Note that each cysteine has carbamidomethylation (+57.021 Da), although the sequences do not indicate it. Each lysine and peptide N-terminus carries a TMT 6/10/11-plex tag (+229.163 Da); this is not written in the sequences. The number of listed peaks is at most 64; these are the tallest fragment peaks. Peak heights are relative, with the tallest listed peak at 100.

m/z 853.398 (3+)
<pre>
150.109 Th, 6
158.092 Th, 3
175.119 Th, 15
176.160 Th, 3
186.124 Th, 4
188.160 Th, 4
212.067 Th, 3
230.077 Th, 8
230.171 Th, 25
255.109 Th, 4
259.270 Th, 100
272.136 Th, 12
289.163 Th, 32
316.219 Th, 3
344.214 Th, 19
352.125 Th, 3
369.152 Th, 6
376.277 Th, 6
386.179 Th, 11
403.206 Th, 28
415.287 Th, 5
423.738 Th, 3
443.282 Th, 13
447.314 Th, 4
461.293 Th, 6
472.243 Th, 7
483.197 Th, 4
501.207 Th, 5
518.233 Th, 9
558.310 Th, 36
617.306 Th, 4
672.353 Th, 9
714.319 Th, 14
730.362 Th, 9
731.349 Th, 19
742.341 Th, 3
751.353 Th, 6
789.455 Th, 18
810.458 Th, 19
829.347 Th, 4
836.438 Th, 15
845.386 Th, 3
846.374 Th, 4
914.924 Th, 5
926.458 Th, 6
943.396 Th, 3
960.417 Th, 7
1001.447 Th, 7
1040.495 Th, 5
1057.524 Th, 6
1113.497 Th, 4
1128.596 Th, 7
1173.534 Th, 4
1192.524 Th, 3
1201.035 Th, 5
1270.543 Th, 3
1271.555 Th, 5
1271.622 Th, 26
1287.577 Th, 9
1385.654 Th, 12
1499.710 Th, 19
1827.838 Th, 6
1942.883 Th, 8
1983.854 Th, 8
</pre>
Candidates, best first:
#1 NVN[Deamidated]NRDNVDNNVNDNVN[Deamidated]NNR (very likely)
Monoisotopic mass: 2557.1704 Da
Source protein: Probable spore germination lipoprotein YhcN (yhcN, P54598)
Order taken from the database: R5-D6, V8-D9
Explained peaks: y1-NH3 = 158.092 | y1 = 175.119 | internal N[Deamidated]N = 230.077 | cleaved tag = 230.171 | y2-NH3 = 272.136 | y2 = 289.163 | a1 = 316.219 | b1 = 344.214 | y3-NH3 = 386.179 | y3 = 403.206 | a2 = 415.287 | b2 = 443.282 | b6²⁺ = 472.243 | y4-NH3 = 501.207 | y4 = 518.233 | b3 = 558.310 | y5 = 617.306 | b4 = 672.353 | y6-NH3 = 714.319 | y6 = 731.349 | y7-NH3 = 829.347 | y7 = 846.374 | b6-NH3 = 926.458 | y8-NH3 = 943.396 | y8 = 960.417 | b7-NH3 = 1040.495 | b7 = 1057.524 | y10 = 1173.534 | y11-NH3 = 1270.543 | y11-NH3 iso1 = 1271.555 | b9 = 1271.622 | y11 = 1287.577 | b10 = 1385.654 | b11 = 1499.710 | b14 = 1827.838 | y17-NH3 = 1983.854

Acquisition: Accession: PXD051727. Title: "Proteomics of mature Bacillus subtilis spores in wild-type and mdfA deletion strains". Organism: Bacillus subtilis PY79. Sample details: strain: PY79; material: mature spores; extract: high pH reversed-phase peptide fraction; fraction: 1. Enzyme: trypsin. For these measurements the instrument was Orbitrap Fusion.